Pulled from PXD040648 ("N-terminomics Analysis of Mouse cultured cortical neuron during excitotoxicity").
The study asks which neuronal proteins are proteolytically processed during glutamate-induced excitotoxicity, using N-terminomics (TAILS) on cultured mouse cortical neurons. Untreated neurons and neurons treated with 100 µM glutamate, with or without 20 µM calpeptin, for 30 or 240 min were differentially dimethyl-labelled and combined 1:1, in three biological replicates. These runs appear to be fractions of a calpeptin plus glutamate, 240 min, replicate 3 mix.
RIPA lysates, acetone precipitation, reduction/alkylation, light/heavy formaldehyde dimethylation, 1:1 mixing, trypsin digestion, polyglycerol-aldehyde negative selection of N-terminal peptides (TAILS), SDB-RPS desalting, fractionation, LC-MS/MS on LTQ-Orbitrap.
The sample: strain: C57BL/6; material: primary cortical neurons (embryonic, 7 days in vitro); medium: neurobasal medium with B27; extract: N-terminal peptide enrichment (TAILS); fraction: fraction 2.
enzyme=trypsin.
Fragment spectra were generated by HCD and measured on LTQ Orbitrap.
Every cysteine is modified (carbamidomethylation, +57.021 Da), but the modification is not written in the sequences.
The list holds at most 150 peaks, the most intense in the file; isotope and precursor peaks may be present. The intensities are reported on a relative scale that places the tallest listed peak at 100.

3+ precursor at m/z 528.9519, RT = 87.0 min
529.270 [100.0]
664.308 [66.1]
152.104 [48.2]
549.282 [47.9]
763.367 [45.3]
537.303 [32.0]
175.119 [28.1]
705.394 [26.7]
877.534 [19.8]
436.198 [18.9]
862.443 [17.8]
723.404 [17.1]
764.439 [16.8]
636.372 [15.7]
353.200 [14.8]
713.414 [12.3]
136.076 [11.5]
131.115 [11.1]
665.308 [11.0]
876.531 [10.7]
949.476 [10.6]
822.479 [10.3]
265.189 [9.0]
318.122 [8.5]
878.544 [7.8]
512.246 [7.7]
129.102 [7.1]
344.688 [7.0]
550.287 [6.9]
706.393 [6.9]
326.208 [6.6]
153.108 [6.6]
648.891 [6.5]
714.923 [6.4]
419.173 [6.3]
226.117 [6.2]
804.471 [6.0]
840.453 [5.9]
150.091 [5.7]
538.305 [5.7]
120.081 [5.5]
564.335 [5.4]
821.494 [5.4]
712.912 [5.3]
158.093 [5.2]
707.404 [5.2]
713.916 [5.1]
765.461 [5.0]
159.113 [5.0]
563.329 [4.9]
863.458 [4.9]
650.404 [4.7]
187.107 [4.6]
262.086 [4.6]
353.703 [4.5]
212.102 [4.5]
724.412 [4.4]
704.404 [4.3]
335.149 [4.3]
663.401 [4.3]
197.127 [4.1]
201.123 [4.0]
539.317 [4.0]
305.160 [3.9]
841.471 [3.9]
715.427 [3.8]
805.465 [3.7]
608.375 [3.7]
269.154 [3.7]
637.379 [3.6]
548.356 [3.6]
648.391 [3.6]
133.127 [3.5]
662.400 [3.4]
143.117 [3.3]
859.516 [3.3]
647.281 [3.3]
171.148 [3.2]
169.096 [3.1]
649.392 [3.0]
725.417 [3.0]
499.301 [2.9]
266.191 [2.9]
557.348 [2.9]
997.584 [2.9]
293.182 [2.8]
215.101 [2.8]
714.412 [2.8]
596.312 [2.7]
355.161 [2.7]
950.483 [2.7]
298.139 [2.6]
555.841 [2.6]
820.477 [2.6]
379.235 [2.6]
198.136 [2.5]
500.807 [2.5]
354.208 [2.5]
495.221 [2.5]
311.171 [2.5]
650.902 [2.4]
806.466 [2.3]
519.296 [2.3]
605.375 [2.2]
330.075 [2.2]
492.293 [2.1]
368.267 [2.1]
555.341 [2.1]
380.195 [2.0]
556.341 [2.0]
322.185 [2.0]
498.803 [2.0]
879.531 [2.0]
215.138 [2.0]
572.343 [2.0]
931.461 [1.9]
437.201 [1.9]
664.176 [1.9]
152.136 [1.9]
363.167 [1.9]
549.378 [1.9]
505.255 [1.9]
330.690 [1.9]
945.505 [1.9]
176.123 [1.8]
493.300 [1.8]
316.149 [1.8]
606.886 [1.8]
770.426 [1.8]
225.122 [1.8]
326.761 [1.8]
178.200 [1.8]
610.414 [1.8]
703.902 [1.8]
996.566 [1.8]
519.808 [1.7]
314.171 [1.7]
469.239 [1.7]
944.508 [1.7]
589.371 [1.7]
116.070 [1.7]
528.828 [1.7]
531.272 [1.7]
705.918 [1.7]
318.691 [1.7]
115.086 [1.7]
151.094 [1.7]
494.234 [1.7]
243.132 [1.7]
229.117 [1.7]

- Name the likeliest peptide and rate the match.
  [+28.0313]-VPTPNVSVVDLTCR (probable, 90%)

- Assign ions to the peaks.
  158.09 is y1-NH3, 159.11 is VS-CO internal, 169.10 is VS-H2O internal, 175.12 is y1, 176.12 is y1 13C, 187.11 is VS internal, 197.13 is LT-H2O internal, 201.12 is DL-CO internal, 212.10 is PN internal, 215.10 is VD internal, 215.14 is LT internal, 229.12 is DL internal, 262.09 is TC internal, 311.17 is PNV internal, 314.17 is VVD internal, 318.12 is y2-NH3, 326.21 is b3, 335.15 is y2, 419.17 is y3-NH3, 436.20 is y3, 437.20 is y3 13C, 519.30 is b5-H2O, 531.27 is y4-H2O, 537.30 is b5, 538.31 is b5 13C, 549.28 is y4, 550.29 is y4 13C, 608.38 is a6, 636.37 is b6, 637.38 is b6 13C, 647.28 is y5-NH3, 664.31 is y5, 665.31 is y5 13C, 705.39 is b7-H2O, 706.39 is b7-H2O 13C, 723.40 is b7, 724.41 is b7 13C, 725.42 is b7 13C2, 822.48 is b8, 862.44 is y7, 931.46 is y8-H2O, 949.48 is y8, 950.48 is y8 13C

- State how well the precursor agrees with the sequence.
  That is an error of -0.2 ppm, since the calculated m/z is 528.9520.

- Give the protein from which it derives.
  Glyceraldehyde-3-phosphate dehydrogenase, testis-specific (Gapdhs, Q64467), residues 339 to 352 (shared; other genes: 3).

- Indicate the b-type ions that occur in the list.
  b3, b5, b6, b7 and b8.